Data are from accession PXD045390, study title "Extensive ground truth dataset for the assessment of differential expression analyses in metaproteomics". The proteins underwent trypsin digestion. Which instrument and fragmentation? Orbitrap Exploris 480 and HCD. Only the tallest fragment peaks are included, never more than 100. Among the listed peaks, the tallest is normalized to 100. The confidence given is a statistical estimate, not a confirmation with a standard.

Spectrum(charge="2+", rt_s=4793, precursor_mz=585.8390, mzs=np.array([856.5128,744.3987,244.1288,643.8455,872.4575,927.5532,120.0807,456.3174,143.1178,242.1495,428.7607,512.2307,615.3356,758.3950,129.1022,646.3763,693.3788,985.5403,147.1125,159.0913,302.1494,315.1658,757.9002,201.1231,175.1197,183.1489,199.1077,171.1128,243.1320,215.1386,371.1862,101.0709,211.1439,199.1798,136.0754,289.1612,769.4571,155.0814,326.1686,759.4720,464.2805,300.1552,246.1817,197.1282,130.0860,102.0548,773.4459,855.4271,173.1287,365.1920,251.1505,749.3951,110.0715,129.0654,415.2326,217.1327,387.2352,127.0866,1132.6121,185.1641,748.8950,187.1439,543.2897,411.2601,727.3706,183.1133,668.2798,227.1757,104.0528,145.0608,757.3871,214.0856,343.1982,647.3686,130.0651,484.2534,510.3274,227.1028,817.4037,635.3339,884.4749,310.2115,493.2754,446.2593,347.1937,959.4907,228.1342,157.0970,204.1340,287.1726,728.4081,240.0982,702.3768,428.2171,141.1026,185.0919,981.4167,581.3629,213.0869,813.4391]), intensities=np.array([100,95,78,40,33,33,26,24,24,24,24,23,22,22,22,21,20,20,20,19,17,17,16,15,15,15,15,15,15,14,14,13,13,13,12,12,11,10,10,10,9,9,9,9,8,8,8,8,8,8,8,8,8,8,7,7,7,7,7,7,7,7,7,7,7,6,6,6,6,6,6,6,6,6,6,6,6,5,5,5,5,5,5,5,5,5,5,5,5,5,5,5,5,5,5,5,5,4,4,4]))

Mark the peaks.
immonium E: 102.0548
y1-H2O: 129.1022
y1-NH3: 130.0860
b2: 145.0608
y1: 147.1125
int. GVA: 228.1342
b3: 244.1288
a4: 287.1726
int. VAE: 300.1552
b4: 315.1658
y3: 347.1937
int. PISL: 411.2601
y8^2+: 428.7607
y4: 446.2593
y9^2+: 464.2805
int. PISLV: 510.3274
int. PISLVA: 581.3629
y6: 646.3763
y8: 856.5128
y9: 927.5532

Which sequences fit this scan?
1) SGVAPISLVAEK (prob. 99%)
Probable second peptide in the scan: AGIEVGPFLQPTKENR, charge 3, m/z 585.99; its peaks: b2 129.0654, y1 175.1197, b3 242.1495, y2 289.1612, y6 744.3987, y7 872.4575, y8 985.5403, y9 1132.6121